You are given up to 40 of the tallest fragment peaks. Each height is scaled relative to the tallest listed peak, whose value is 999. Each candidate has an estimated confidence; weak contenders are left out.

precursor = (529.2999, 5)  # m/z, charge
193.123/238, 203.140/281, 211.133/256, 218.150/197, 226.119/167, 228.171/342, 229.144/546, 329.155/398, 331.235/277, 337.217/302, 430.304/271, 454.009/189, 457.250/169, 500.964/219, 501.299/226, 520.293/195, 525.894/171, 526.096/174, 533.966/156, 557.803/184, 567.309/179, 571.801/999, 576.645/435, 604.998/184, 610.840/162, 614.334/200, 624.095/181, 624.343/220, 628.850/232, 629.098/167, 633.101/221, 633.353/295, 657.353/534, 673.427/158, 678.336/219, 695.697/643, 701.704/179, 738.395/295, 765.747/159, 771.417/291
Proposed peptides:
#1 GRDKERGTIEARTKELEDKVKAL [0.90]
Modified residues: none | Elemental formula: C111H196N36O38 | Error: +4.5 ppm | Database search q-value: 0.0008 | Protein's organism: Nitrospira moscoviensis | Peptide ends: one end was not made by the enzyme | Residues whose order the peaks leave open: G1-D3, E5-E10, A11-E15, A22-L23
Identified fragments: 203.14: y2, 331.24: y3, 430.30: y4, 673.43: y6, 337.22: y6++, 500.96: y13+++, 329.16: b3, 457.25: b4, 571.80: b10++, 576.65: b15+++, 614.33: b16+++, 657.35: b17+++, 695.70: b18+++, 738.40: b19+++, 771.42: b20+++, 525.89: p-NH3^5, 228.17: int KV, 501.30: y13+++ 13C, 526.10: p-NH3^5 13C

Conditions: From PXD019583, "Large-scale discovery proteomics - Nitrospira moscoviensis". The sample was sourced from Nitrospira moscoviensis. Experimental condition: strain: M-1; genome: NZ_CP011801.1; material: cells; medium: NOB mineral salts medium with nitrite; setting: membrane bioreactor, steady state; extract: membrane protein fraction (DDM solubilised). Digest: chymotrypsin. Note that the instrument was Q Exactive.